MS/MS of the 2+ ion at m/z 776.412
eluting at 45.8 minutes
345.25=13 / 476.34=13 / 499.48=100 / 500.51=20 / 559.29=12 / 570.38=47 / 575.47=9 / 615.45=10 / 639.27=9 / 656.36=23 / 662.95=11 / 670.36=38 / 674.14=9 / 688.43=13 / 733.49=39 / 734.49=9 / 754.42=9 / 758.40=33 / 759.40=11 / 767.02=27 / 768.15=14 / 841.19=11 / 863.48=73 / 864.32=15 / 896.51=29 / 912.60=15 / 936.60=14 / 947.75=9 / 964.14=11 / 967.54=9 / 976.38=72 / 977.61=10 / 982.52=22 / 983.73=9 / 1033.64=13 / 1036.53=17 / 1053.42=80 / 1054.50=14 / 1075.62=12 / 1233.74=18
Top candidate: TNLDVLYYAPVQR 90%
Modifications: none
Share of listed intensity explained: 33%
Cleavages seen: 4 of 12
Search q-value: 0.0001
Order not shown by the fragments: T1-L6, P10-R13
Fragment annotation: y4 = 499.48; y4 isotope = 500.51; y5 = 570.38; b6 = 656.36; y6 = 733.49; y6 isotope = 734.49; y7 = 896.51; b8 = 982.52; b9-17 = 1036.53

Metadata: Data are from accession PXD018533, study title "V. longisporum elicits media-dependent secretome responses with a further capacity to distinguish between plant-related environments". In terms of species, the sample is from Verticillium longisporum. Sample conditions: strain: Vl43; material: culture supernatant (exoproteome); medium: simulated xylem medium; time: 4 days in test medium after 4 days pre-culture. Enzyme: trypsin. Instrument and fragmentation method: LTQ Orbitrap Velos, CID. Fragment m/z values are accurate only to about 0.5.